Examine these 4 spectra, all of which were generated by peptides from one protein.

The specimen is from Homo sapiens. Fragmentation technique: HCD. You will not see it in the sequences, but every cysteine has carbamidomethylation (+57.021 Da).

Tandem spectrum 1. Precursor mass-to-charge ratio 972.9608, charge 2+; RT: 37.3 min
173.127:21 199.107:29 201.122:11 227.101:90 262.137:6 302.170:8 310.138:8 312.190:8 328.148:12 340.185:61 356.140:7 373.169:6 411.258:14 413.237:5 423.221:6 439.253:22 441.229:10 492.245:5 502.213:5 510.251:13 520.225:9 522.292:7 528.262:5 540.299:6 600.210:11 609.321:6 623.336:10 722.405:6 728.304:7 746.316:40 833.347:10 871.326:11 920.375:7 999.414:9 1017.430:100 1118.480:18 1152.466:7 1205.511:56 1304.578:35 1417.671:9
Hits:
- SLTPEIVSTPSSPEEEDK: secure
Explained peaks:
173.127 21 a2
199.107 29 int TP
201.122 11 b2
227.101 90 int PE
262.137 6 y2
302.170 8 b3
310.138 8 int TPE-H2O
312.190 8 int LTP
328.148 12 int TPE
340.185 61 int PEI
356.140 7 int PEE
373.169 6 y3-H2O
411.258 14 ?
413.237 5 ?
423.221 6 ?
439.253 22 int PEIV
441.229 10 int LTPE
492.245 5 ?
502.213 5 y4-H2O
510.251 13 b5-H2O
520.225 9 y4
522.292 7 ?
528.262 5 b5
540.299 6 ?
600.210 11 int PEEED
609.321 6 ?
623.336 10 b6-H2O
722.405 6 b7-H2O
728.304 7 y6-H2O
746.316 40 y6
833.347 10 y7
871.326 11 ?
920.375 7 y8
999.414 9 y9-H2O
1017.430 100 y9
1118.480 18 y10
1152.466 7 ?
1205.511 56 y11
1304.578 35 y12
1417.671 9 y13

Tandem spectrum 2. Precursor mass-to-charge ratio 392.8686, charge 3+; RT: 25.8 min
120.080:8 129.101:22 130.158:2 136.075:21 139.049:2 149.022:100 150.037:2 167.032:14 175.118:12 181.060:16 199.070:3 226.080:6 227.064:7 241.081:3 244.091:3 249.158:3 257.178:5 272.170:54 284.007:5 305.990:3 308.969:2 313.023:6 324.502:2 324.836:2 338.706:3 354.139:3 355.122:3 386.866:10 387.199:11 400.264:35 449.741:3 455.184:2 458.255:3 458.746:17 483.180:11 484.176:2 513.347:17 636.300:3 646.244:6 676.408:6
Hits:
- QDQEYIKPR: secure
Explained peaks:
120.080 8 ?
129.101 22 ?
130.158 2 ?
136.075 21 imm(Y)
139.049 2 ?
149.022 100 ?
150.037 2 ?
167.032 14 ?
175.118 12 y1
181.060 16 ?
199.070 3 ?
226.080 6 b2-H2O
227.064 7 b2-NH3
241.081 3 ?
244.091 3 b2
249.158 3 ?
257.178 5 y4++
272.170 54 y2
284.007 5 ?
305.990 3 ?
308.969 2 ?
313.023 6 ?
324.502 2 ?
324.836 2 ?
338.706 3 y5++
354.139 3 b3-H2O
355.122 3 b3-NH3
386.866 10 precursor-H2O+++
387.199 11 precursor-H2O+++ isotope
400.264 35 y3
449.741 3 ?
455.184 2 ?
458.255 3 y7-H2O++
458.746 17 y7-NH3++
483.180 11 b4-H2O
484.176 2 ?
513.347 17 y4
636.300 3 ?
646.244 6 b5-H2O
676.408 6 y5

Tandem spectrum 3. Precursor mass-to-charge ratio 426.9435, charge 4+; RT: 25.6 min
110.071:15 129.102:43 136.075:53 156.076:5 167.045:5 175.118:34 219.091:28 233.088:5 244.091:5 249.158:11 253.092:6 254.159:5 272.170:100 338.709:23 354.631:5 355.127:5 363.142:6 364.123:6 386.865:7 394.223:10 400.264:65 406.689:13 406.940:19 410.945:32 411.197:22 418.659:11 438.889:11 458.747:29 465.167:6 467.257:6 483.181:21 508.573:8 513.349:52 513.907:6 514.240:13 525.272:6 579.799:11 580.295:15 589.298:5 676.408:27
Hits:
- M(+15.99)EDHQDQEYIKPR: secure
Explained peaks:
110.071 15 imm(H)
129.102 43 ?
136.075 53 imm(Y)
156.076 5 ?
167.045 5 ?
175.118 34 y1
219.091 28 ?
233.088 5 ?
244.091 5 int QD
249.158 11 ?
253.092 6 int DH
254.159 5 y2-H2O
272.170 100 y2
338.709 23 y5++
354.631 5 ?
355.127 5 ?
363.142 6 ?
364.123 6 ?
386.865 7 ?
394.223 10 y6-H2O++
400.264 65 y3
406.689 13 ?
406.940 19 ?
410.945 32 precursor-CH4SO++++
411.197 22 precursor-CH4SO++++ isotope
418.659 11 ?
438.889 11 ?
458.747 29 y7-NH3++
465.167 6 b4-CH4SO
467.257 6 y7++
483.181 21 ?
508.573 8 ?
513.349 52 y4
513.907 6 ?
514.240 13 ?
525.272 6 ?
579.799 11 y9-H2O++
580.295 15 ?
589.298 5 ?
676.408 27 y5

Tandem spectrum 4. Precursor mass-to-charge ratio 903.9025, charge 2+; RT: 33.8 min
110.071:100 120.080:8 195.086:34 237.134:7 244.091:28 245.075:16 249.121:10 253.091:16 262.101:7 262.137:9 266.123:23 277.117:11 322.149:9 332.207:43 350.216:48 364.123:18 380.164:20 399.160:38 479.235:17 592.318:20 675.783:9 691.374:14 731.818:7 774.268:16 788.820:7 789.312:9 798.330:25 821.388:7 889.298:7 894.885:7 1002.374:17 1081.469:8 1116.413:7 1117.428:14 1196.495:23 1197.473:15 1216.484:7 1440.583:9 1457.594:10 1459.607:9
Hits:
- LVHGGQVNLDMEDHQD: secure
Explained peaks:
110.071 100 imm(H)
120.080 8 ?
195.086 34 int HG
237.134 7 int VH
244.091 28 y2-H2O
245.075 16 y2-NH3
249.121 10 ?
253.091 16 int DH
262.101 7 y2
262.137 9 ?
266.123 23 int HQ
277.117 11 ?
322.149 9 ?
332.207 43 b3-H2O
350.216 48 b3
364.123 18 ?
380.164 20 int HGGQ
399.160 38 y3
479.235 17 ?
592.318 20 b6
675.783 9 ?
691.374 14 b7
731.818 7 ?
774.268 16 y6
788.820 7 y14-H2O++
789.312 9 y14-NH3++
798.330 25 ?
821.388 7 ?
889.298 7 y7
894.885 7 precursor-H2O++
1002.374 17 y8
1081.469 8 ?
1116.413 7 y9
1117.428 14 ?
1196.495 23 ?
1197.473 15 y10-H2O
1216.484 7 ?
1440.583 9 y13-NH3
1457.594 10 y13
1459.607 9 ?

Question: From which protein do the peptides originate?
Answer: UBX domain-containing protein 2B (UBXN2B, Q14CS0).

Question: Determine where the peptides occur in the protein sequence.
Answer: LVHGGQVNLDMEDHQD (187-202), MEDHQDQEYIKPR (197-209), QDQEYIKPR (201-209), SLTPEIVSTPSSPEEEDK (224-241).

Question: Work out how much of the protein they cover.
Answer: Coverage by residue: 41 of 331 (12%).